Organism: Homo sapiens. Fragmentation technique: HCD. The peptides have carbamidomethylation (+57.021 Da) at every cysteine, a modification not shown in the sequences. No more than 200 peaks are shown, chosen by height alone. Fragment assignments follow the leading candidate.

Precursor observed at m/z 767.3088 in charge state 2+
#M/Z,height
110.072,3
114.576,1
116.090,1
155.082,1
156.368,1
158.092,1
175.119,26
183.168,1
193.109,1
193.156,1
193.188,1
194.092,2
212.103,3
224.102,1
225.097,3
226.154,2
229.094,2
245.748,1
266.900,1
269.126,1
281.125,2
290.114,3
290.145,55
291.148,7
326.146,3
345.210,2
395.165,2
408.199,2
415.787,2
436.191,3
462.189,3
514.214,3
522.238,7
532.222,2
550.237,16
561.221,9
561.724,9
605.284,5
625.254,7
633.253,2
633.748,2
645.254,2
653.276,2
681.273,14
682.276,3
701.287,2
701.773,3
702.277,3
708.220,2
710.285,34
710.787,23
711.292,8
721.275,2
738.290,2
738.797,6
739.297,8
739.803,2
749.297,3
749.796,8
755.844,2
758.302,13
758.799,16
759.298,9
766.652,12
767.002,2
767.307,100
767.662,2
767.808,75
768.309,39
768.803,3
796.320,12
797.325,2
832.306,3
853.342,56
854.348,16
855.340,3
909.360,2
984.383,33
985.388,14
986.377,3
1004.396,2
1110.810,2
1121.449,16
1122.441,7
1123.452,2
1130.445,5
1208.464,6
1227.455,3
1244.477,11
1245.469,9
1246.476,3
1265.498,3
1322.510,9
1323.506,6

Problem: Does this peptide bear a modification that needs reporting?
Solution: No.

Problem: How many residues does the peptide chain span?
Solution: 16 residues in total.

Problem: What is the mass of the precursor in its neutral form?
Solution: That works out to 1532.603 Da: (m/z − 1.00728) × 2.

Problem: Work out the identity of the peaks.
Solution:
175.119	y1
290.145	y2
462.189	y4
625.254	y5
739.297	y6
796.320	y7
853.342	y8
984.383	y9
1121.449	y10
561.221	y10++
1208.464	y11
1265.498	y12
633.253	y12++
1322.510	y13
710.285	y14++
738.797	y15++
212.103	b3
269.126	b4
326.146	b5
550.237	b7
681.273	b8
738.290	b9
909.360	b11
1244.477	b14
158.092	y1-NH3
721.275	y6-H2O
701.287	y14-H2O++
701.773	y14-NH3++
194.092	b3-H2O
395.165	b6-H2O
532.222	b7-H2O
1227.455	b14-NH3
522.238	a7
758.302	parent-H2O++
758.799	parent-NH3++
767.307	parent++
155.082	GP internal
225.097	SH internal
229.094	GGN internal
436.191	PGGSH internal
110.072	imm. H
291.148	y2 M+1
561.724	y10++ M+1
682.276	b8 M+1
702.277	y14-NH3++ M+1
710.787	y14++ M+1
711.292	y14++ M+2
759.298	parent-NH3++ M+1
767.808	parent++ M+1
768.309	parent++ M+2
768.803	parent++ M+3
797.325	y7 M+1
854.348	y8 M+1
985.388	y9 M+1
1323.506	y13 M+1

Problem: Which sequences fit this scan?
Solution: GGPGGSHMGGNYGDDR, probability 99%

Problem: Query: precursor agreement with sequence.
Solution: Expected m/z 767.3104; deviation -2.1 ppm.

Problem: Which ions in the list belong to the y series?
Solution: y1, y2, y4, y5, y6, y7, y8, y9, y10, y11, y12, y13, y14 and y15.